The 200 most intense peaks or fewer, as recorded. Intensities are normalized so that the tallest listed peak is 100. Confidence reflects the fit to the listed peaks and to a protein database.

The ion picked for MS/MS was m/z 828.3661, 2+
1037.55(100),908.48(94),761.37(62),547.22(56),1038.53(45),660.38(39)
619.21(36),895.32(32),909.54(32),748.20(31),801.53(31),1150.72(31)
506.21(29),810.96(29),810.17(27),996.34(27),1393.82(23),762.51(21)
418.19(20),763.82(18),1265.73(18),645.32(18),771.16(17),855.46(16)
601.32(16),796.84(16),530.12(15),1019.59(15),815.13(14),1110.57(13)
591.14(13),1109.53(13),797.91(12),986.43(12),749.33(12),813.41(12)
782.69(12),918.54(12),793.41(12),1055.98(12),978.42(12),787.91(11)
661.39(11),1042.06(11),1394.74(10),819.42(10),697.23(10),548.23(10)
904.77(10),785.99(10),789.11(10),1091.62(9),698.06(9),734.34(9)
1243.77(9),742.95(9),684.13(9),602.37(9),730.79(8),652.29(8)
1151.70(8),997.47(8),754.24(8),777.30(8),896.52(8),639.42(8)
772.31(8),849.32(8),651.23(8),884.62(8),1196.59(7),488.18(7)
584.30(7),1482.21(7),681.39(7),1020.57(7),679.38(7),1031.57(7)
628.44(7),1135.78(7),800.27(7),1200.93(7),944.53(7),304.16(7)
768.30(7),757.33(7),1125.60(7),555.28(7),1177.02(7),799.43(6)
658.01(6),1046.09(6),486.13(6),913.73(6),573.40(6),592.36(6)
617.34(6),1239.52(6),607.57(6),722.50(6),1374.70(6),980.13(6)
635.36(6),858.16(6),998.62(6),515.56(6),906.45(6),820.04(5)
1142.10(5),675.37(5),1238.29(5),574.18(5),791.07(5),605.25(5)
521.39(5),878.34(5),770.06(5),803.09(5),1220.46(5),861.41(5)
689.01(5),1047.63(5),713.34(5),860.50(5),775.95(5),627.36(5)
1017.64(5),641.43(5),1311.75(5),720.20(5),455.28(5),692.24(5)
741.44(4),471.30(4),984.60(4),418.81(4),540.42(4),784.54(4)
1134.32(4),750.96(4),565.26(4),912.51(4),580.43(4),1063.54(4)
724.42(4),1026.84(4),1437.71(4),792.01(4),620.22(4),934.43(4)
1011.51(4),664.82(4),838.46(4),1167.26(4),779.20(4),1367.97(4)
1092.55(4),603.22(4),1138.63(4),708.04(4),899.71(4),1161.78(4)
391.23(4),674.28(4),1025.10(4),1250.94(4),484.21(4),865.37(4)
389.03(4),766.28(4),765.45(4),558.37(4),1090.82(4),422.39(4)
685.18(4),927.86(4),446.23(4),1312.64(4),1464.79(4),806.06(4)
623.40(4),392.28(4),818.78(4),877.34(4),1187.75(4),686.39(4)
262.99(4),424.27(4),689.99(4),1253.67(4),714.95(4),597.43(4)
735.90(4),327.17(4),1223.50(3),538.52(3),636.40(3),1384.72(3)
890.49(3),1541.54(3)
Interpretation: DM(ox)QDIEFTIENER, almost certain
Modified residues: oxidation on M2; Calculated monoisotopic mass: 1654.7145 Da; Matched intensity: 42%; Backbone bonds with an ion: 11 of 12
Interpreted peaks: 262.99 b2, 304.16 y2, 391.23 b3, 418.19 y3, 488.18 b4-H2O, 506.21 b4, 547.22 y4, 548.23 y4 13C, 601.32 b5-H2O, 619.21 b5, 620.22 b5 13C, 660.38 y5, 661.39 y5 13C, 748.20 b6, 749.33 b6 13C, 761.37 y6, 762.51 y6 13C, 771.16 y12++, 819.42 parent-H2O++, 877.34 b7-H2O, 878.34 b7-NH3, 890.49 y7-H2O, 895.32 b7, 896.52 b7 13C, 908.48 y7, 909.54 y7 13C, 978.42 b8-H2O, 996.34 b8, 997.47 b8 13C, 1037.55 y8, 1038.53 y8 13C, 1109.53 b9, 1150.72 y9, 1151.70 y9 13C, 1265.73 y10

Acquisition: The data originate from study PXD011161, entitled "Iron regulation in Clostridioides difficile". Source organism: Clostridioides difficile 050-P50-2011. Proteins were proteolysed with trypsin. Setup: LTQ Orbitrap Elite, CID. Low-resolution MS/MS; allow 0.5 m/z on fragment masses.